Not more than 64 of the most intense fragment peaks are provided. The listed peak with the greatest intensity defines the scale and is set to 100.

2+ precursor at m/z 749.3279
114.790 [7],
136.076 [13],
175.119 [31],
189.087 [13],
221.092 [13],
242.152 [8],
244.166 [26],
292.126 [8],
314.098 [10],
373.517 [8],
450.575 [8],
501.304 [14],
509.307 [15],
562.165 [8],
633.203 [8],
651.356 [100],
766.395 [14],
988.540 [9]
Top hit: DTDDDAVDPHLER
Conf.: 0.90
Runners-up: none in contention
PTMs: none
Chemical formula: C60H92N18O27
Calculated monoisotopic mass: 1496.6379 Da
Error: +2.2 ppm
Share of listed intensity explained: 59%
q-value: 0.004
Neutral mass: 1496.641 Da
Fragment matches:
y1+: 175.119
a2+: 189.087
b3-H2O+: 314.098
b5+: 562.165
b6+: 633.203
y5+: 651.356
y6+: 766.395

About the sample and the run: Peptides were produced with trypsin as the protease. The instrument used was Q Exactive.